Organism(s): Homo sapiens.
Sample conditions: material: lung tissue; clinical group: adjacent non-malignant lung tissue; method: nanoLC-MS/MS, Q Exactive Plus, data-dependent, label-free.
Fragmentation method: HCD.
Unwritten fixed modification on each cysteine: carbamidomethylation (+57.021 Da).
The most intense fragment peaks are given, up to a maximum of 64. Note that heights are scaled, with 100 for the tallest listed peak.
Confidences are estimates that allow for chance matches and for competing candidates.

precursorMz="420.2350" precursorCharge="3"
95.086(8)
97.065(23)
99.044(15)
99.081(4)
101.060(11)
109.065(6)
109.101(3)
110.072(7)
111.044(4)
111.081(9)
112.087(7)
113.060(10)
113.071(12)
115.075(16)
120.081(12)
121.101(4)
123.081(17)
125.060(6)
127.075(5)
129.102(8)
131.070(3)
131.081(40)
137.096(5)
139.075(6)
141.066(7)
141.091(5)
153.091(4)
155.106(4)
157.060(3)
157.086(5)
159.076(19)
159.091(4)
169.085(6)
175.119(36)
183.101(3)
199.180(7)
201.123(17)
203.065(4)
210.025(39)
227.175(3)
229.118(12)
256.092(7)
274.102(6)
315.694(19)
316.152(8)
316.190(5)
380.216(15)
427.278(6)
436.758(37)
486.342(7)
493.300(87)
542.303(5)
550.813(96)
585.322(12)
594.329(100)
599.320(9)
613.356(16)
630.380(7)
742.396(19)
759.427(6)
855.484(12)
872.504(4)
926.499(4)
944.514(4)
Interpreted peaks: 175.119 [y(1)]; 630.380 [y(4)]; 315.694 [y(4)^2]; 759.427 [y(5)]; 380.216 [y(5)^2]; 872.504 [y(6)]; 436.758 [y(6)^2]; 493.300 [y(7)^2]; 550.813 [y(8)^2]; 594.329 [y(9)^2]; 159.076 [b(2)]; 274.102 [b(3)]; 427.278 [y(3)-NH3]; 613.356 [y(4)-NH3]; 742.396 [y(5)-NH3]; 855.484 [y(6)-NH3]; 542.303 [y(8)-NH3^2]; 585.322 [y(9)-H2O^2]; 141.066 [b(2)-H2O]; 256.092 [b(3)-H2O]; 131.081 [a(2)]; 199.180 [int LL-CO]; 201.123 [int DL-CO]; 203.065 [int SD]; 227.175 [int LL]; 229.118 [int DL]; 316.152 [int SDL]; 112.087 [R-NH3 immonium]; 159.091 [W immonium]
Interpretation: ASDLLEWIRR, probability 0.99
PTMs: none | Monoisotopic mass: 1257.6830 Da | Matched intensity: 68% | Bonds covered: 7 of 9 | Precursor neutral mass: 1257.683 Da | Residues whose order the peaks leave open: W7-R9